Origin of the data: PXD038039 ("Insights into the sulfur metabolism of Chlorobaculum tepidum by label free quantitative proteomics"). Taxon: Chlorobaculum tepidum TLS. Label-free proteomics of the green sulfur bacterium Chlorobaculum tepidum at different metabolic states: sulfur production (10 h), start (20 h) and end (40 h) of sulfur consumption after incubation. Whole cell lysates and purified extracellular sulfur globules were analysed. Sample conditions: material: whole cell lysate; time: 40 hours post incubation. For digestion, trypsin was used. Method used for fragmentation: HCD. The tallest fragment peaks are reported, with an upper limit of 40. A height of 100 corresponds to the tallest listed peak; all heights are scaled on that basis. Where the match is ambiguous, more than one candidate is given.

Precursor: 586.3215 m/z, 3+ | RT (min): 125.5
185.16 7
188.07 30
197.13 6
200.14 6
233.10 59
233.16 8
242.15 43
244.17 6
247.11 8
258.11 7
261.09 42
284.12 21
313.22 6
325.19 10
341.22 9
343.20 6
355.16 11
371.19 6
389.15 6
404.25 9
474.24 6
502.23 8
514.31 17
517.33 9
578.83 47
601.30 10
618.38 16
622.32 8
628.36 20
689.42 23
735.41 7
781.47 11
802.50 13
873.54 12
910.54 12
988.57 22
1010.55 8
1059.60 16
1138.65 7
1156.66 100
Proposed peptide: MEAGIVPADALATIKEK (high)
Mods: none
Chemical formula: C77H133N19O25S
Theoretical neutral mass: 1755.9441 Da
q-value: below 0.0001
From protein: Adenylosuccinate lyase (purB, Q8KDQ6)
Taxon: Chlorobaculum tepidum
Observed mass: 1755.943 Da
Order taken from the database: M1-E2, A3-G4, K15-K17
Matched peaks:
VP internal 197.13
a2+ 233.10
AGI internal 242.15
EAG internal 258.11
b2+ 261.09
PAD internal 284.12
AGIV internal 341.22
PADA internal 355.16
EAGI internal 371.19
b4+ 389.15
y3+ 404.25
a5+ 474.24
b5+ 502.23
y4+ 517.33
y11++ 578.83
b6+ 601.30
y5+ 618.38
y12++ 628.36
y6+ 689.42
y7+ 802.50
y8+ 873.54
y9+ 988.57
y10+ 1059.60
y11-H2O+ 1138.65
y11+ 1156.66